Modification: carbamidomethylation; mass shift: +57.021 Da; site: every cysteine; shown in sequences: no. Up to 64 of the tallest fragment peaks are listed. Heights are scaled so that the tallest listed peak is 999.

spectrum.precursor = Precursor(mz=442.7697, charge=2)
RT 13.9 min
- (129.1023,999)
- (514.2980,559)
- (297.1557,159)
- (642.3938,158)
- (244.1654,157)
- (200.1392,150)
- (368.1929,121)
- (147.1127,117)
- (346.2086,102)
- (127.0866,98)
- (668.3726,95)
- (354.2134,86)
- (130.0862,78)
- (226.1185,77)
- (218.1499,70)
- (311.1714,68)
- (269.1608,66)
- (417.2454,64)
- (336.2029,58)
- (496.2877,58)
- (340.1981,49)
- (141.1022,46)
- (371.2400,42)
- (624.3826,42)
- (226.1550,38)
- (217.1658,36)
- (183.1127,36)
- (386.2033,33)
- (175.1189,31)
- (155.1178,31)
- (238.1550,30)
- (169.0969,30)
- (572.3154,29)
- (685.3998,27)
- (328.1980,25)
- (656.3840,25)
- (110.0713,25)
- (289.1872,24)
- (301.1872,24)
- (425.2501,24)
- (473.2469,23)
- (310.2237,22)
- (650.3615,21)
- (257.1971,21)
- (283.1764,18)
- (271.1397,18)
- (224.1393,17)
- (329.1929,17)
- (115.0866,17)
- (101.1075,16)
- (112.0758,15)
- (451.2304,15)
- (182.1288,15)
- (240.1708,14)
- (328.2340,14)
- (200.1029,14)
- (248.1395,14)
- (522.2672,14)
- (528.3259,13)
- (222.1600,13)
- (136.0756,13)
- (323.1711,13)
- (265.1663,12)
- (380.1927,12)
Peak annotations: 147.1127 [y1], 218.1499 [y2], 289.1872 [y3], 346.2086 [y4], 417.2454 [y5], 514.2980 [y6], 642.3938 [y7], 371.2400 [b3], 129.1023 [y1-H2O], 130.0862 [y1-NH3], 200.1392 [y2-H2O], 328.1980 [y4-H2O], 226.1185 [b2-NH3], 354.2134 [b3-NH3], 650.3615 [b7-NH3], 200.1029 [int(AGA)], 271.1397 [int(AGAA)], 297.1557 [int(PAGA)], 368.1929 [int(PAGAA)], 101.1075 [Imm-K]
ID: (+43.01)-AKKPAGAAK
Reliability: confident
Also possible: n/a
Modified residues: carbamylation on the N-terminus
Theoretical neutral mass: 883.5240 Da
Bonds covered: 7 of 8
Species: Homo sapiens
Neutral mass: 883.525 Da
Order taken from the database: A1-K2

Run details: The sample material stems from Homo sapiens. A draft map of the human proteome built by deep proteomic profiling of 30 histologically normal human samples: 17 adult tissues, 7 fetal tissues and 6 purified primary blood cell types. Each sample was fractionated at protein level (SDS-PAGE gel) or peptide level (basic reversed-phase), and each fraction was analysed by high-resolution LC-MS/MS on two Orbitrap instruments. Conditions of this sample: clinical group: histologically normal; time: adult; material: CD4+ T cells; extract: SDS-PAGE gel protein fractionation; method: gel fractionation, LTQ Orbitrap Velos; fraction: 13. Cleaved with trypsin. Fragmentation was carried out by HCD.